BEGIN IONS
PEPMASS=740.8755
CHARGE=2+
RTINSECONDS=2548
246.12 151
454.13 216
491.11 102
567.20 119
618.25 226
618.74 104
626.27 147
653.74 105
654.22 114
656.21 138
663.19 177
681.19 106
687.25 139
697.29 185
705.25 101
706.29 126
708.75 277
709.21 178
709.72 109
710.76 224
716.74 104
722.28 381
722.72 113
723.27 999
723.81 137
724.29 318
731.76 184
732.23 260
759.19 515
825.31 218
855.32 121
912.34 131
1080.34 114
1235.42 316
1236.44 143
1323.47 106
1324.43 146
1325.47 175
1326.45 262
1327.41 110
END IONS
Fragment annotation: {"y2": 246.12, "y6": 656.21, "y8": 855.32, "y10": 1080.34, "b5": 626.27, "b6": 697.29, "b7": 825.31, "b8": 912.34, "b11": 1235.42, "b11²⁺": 618.25, "b12²⁺": 653.74, "p-H2O²⁺": 731.76, "b11 M+1": 1236.44}
Top candidate: (+229.16)-GGGPQAQSHGEAR, probability 0.99
Error: -1.1 ppm; Matched intensity: 28%; Bonds covered: 7 of 12; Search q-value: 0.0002; Source protein: 7SK snRNA methylphosphate capping enzyme (MEPCE, Q7L2J0); Location: 87-99; Precursor neutral mass: 1479.736 Da

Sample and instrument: Species in the dataset: Homo sapiens and Bos taurus. Sample conditions: strain: MM.1S; material: cells. For digestion, trypsin was used. Instrument and fragmentation method: Orbitrap Fusion Lumos, CID. Fragment m/z values are accurate only to about 0.5.